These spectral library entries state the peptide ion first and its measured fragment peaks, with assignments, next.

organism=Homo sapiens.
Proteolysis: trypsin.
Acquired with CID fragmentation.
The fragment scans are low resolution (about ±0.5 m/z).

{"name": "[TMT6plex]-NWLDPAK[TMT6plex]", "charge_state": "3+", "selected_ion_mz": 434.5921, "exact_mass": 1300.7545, "peakList": {"169.09": 1,"229.20": 3,"263.47": 2,"272.02": 2,"272.83": [100, "y3(2+)"],"277.33": 2,"308.39": 11,"322.36": [14, "b3(2+)"],"330.38": [22, "y4(2+)"],"344.44": 1,"370.98": 2,"376.13": [12, "y1"],"377.24": [2, "y1 isotope"],"379.91": [16, "b4(2+)"],"391.41": 3,"399.96": 1,"405.51": 2,"408.07": 1,"419.51": 2,"420.94": 2,"425.63": 3,"428.56": 6,"447.35": [8, "y2"],"448.43": [2, "y2 isotope"],"463.98": 4,"504.28": 1,"520.25": 1,"530.26": [6, "b2"],"531.28": [2, "b2 isotope"],"544.38": [18, "y3"],"545.48": [4, "y3 isotope"],"553.27": 3,"560.45": 1,"632.07": 2,"635.31": 2,"643.31": [8, "b3"],"644.30": [2, "b3 isotope"],"659.32": [5, "y4"],"660.44": [1, "y4 isotope"],"690.42": 2,"758.32": [27, "b4"],"759.35": [11, "b4 isotope"],"760.34": 1}}
Certainty: 99%

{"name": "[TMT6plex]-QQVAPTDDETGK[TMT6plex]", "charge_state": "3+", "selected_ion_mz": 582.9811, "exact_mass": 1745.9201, "peakList": {"267.74": 2,"293.38": 5,"314.33": 7,"323.31": 2,"328.90": 6,"358.38": 2,"376.37": [13, "y1"],"377.38": [2, "y1 isotope"],"380.83": [8, "y5-H2O(2+)"],"427.93": 2,"429.25": 8,"432.28": 3,"433.33": [57, "y2"],"434.37": [7, "y2 isotope"],"438.43": 5,"485.26": 2,"486.30": [14, "b2"],"500.37": 2,"505.33": 4,"528.46": 8,"530.19": 2,"533.17": 2,"533.79": 2,"534.41": [37, "y3"],"535.36": [8, "y3 isotope"],"537.42": [74, "y8-H2O(2+)"],"542.98": [2, "b8(2+)"],"545.73": 3,"546.47": [46, "y8(2+)"],"557.29": [4, "a3"],"558.18": 20,"559.20": 4,"562.40": 6,"565.01": 5,"571.10": 73,"571.95": 2,"573.22": [13, "y9-NH3(2+) or y9-H2O(2+)"],"577.02": 4,"585.35": [5, "b3"],"586.43": [2, "b3 isotope"],"598.46": 3,"607.44": [14, "b9(2+)"],"629.23": 5,"641.25": 2,"643.98": 4,"645.31": 4,"649.04": 7,"655.39": 3,"656.37": [100, "b4"],"657.80": [75, "b10(2+)"],"659.17": 10,"660.23": 5,"663.38": [3, "y4"],"677.55": [16, "b11-H2O(2+)"],"686.43": 3,"730.19": 3,"760.39": [4, "y5-H2O"],"854.44": [4, "b6"],"875.36": 2,"969.50": [5, "b7"],"970.62": [2, "b7 isotope"],"1073.56": [4, "y8-H2O"],"1074.55": [2, "y8-H2O isotope"],"1084.85": 4}}
Certainty: 99%

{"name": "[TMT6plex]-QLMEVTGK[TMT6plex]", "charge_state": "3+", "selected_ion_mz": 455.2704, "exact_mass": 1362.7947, "peakList": {"245.25": 3,"263.17": 100,"263.88": 4,"267.75": [3, "y3(2+)"],"317.31": 1,"366.29": 2,"376.23": [3, "y1"],"382.22": 1,"411.11": 1,"415.83": [7, "b5(2+)"],"427.32": 1,"430.76": 1,"433.27": [10, "y2"],"434.42": [3, "y2 isotope"],"437.19": 1,"443.32": 1,"446.29": 3,"447.32": 1,"449.37": [15, "p-H2O(3+)"],"466.41": [9, "b6(2+)"],"486.04": 2,"494.91": 1,"505.20": 1,"534.30": [3, "y3"],"731.34": [3, "b4"],"732.43": [1, "b4 isotope"],"830.39": [2, "b5"]}}
Certainty: 99%

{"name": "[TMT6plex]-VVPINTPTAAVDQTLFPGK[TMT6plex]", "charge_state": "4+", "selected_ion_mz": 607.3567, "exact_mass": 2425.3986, "peakList": {"265.84": [53, "y3(2+)"],"339.50": [33, "y4(2+)"],"376.43": [5, "y1"],"404.25": 3,"427.32": [12, "b6(2+)"],"428.23": [15, "b2"],"433.34": [17, "y2"],"434.27": [3, "y2 isotope"],"440.39": 4,"507.52": 9,"522.87": 4,"525.60": 6,"529.23": 3,"530.37": [100, "y3"],"531.38": [22, "y3 isotope"],"532.36": 5,"534.55": 15,"540.57": 17,"546.33": 3,"550.32": 3,"553.05": [12, "b9-H2O(2+)"],"561.64": 4,"562.38": 3,"563.40": 4,"565.30": 9,"568.07": 3,"572.27": 73,"578.31": 43,"584.32": 11,"592.88": 3,"594.40": 5,"598.28": 24,"621.48": 4,"627.42": 47,"633.35": 24,"638.28": 7,"646.86": [4, "b11(2+)"],"647.74": 4,"652.98": [5, "y10(2+)"],"677.20": [25, "y4"],"678.37": [10, "y4 isotope"],"680.89": 4,"722.09": 3,"730.75": 5,"752.28": 4,"753.33": 3,"758.40": 6,"759.36": 4,"760.46": 7,"762.81": 4,"787.73": [23, "y13(2+)"],"801.31": 16,"809.75": 8,"810.57": 13,"819.45": [13, "b14(2+)"],"853.46": [10, "b6"],"854.41": [5, "b6 isotope"],"857.31": 5,"858.12": 14,"866.90": 55,"875.97": [16, "b15(2+)"],"940.53": 12,"949.53": [37, "b16(2+)"],"1044.53": 4}}
Certainty: 99%

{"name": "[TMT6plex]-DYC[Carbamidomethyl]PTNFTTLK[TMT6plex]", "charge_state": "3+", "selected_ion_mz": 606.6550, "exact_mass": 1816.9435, "peakList": {"346.30": [2, "y4(2+)"],"375.24": 2,"376.26": [44, "y1"],"377.29": [9, "y1 isotope"],"410.72": 1,"411.49": 2,"419.76": 1,"422.52": 1,"424.96": 2,"433.54": 2,"434.46": 1,"468.02": 2,"476.93": 2,"479.01": 5,"482.01": 5,"487.03": 1,"489.37": [25, "y2"],"490.46": [7, "y2 isotope"],"505.27": 5,"506.32": 2,"528.59": 9,"550.46": 2,"555.07": 1,"564.30": [22, "b7(2+)"],"564.99": 14,"572.36": 1,"574.16": 4,"576.07": 2,"586.06": 11,"589.03": 5,"590.39": [15, "y3"],"591.48": [5, "y3 isotope"],"592.39": 3,"593.09": 4,"595.04": 100,"596.94": 1,"598.00": 3,"600.84": [10, "p-H2O(3+)"],"615.15": 5,"634.31": 5,"642.74": 1,"647.77": 16,"656.71": 60,"665.12": 2,"665.92": 4,"668.31": [6, "b3"],"669.25": [2, "b3 isotope"],"691.35": [8, "y4"],"692.38": [5, "y4 isotope"],"693.48": 2,"703.98": 1,"704.72": 1,"713.25": 62,"714.58": 2,"721.98": [9, "b10(2+)"],"722.80": 5,"763.26": 2,"866.22": 2,"867.24": 1,"956.38": 2,"957.41": 2,"980.33": [4, "b6"],"981.32": [2, "b6 isotope"],"1055.58": 1}}
Certainty: 99%

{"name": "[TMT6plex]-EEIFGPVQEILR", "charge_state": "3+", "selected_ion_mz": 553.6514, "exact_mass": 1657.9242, "peakList": {"169.08": 3,"175.13": [4, "y1"],"226.28": 3,"286.11": 2,"288.30": [11, "y2"],"320.85": 4,"329.86": [5, "y5(2+)"],"365.85": 5,"374.76": [15, "b4(2+)"],"376.24": 4,"387.21": 2,"401.29": [12, "y3"],"402.23": [3, "y3 isotope"],"403.33": [19, "b5(2+)"],"419.35": 11,"427.92": [100, "y7(2+)"],"447.72": [9, "y8-NH3(2+) or y8-H2O(2+)"],"451.90": [20, "b6(2+)"],"455.83": 5,"456.48": [97, "y8(2+)"],"487.23": 20,"487.99": 21,"489.47": 2,"497.00": 6,"500.85": 3,"501.53": [30, "b7(2+)"],"505.25": 4,"511.10": 2,"530.09": [61, "y9(2+)"],"531.25": 3,"531.92": 3,"539.43": 2,"541.90": 3,"544.66": 17,"547.53": 2,"565.23": 2,"583.33": [7, "b3-H2O"],"596.57": 2,"601.32": [46, "b3"],"602.31": [11, "b3 isotope"],"629.98": [34, "b9(2+)"],"641.30": [2, "y5-NH3"],"658.34": [42, "y5"],"659.41": [14, "y5 isotope"],"672.39": 2,"686.52": [33, "b10(2+)"],"719.32": 3,"730.43": 2,"742.67": 9,"743.38": [15, "b11(2+)"],"748.39": [51, "b4"],"749.36": [12, "b4 isotope"],"757.54": [4, "y6"],"805.37": [52, "b5"],"806.44": [16, "b5 isotope"],"820.40": 4,"821.43": 2,"854.48": [19, "y7"],"855.57": [7, "y7 isotope"],"911.46": [13, "y8"],"912.51": [5, "y8 isotope"],"992.46": 3,"1001.49": [6, "b7"],"1002.59": [2, "b7 isotope"]}}
Certainty: 99%